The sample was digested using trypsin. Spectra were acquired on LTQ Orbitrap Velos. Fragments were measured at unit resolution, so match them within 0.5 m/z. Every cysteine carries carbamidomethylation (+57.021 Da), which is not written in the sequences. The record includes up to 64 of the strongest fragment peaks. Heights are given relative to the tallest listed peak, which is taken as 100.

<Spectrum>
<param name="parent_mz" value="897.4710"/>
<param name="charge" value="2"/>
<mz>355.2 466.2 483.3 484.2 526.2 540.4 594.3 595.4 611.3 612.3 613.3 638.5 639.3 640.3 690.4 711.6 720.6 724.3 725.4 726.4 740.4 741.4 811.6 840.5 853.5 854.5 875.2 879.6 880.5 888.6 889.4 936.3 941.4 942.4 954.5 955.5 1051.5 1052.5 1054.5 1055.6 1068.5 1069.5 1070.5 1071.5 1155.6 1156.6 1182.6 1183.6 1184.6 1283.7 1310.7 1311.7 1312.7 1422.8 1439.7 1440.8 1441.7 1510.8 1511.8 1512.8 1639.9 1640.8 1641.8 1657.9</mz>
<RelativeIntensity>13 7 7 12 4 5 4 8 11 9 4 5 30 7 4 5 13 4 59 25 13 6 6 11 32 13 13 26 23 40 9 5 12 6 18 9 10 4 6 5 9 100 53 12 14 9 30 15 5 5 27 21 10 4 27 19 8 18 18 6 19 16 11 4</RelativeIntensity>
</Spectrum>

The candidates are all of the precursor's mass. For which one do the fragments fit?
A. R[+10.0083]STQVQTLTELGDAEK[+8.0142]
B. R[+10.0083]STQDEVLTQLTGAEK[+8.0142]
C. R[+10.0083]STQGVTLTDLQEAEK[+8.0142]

C = R[+10.0083]STQGVTLTDLQEAEK[+8.0142]. Compare the matched b and y ions: 9 for A, 7 for B and 21 for C.

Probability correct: 0.99
Peak assignments: y(3) or b(3) = 355.2 | b(4) = 483.3 | y(4) = 484.2 | b(5) = 540.4 | y(5)-H2O = 594.3 | y(5)-NH3 = 595.4 | a(6) = 611.3 | y(5) = 612.3 | y(5) 13C = 613.3 | b(6) = 639.3 | b(6) 13C = 640.3 | y(13)++ or b(13)++ = 720.6 | y(6) = 725.4 | y(6) 13C = 726.4 | b(7) = 740.4 | b(7) 13C = 741.4 | y(7) = 840.5 | b(8) = 853.5 | b(8) 13C = 854.5 | precursor-H2O++ = 888.6 | y(8) = 941.4 | y(8) 13C = 942.4 | b(9) = 954.5 | b(9) 13C = 955.5 | b(10)-H2O = 1051.5 | y(9) = 1054.5 | y(9) 13C = 1055.6 | b(10) = 1069.5 | b(10) 13C = 1070.5 | y(10) = 1155.6 | y(10) 13C = 1156.6 | b(11) = 1182.6 | b(11) 13C = 1183.6 | b(12) = 1310.7 | y(12) = 1311.7 | y(12) 13C = 1312.7 | y(13) or b(13) = 1439.7 | b(14) = 1510.8 | b(14) 13C = 1511.8 | b(15) = 1639.9 | b(15) 13C = 1640.8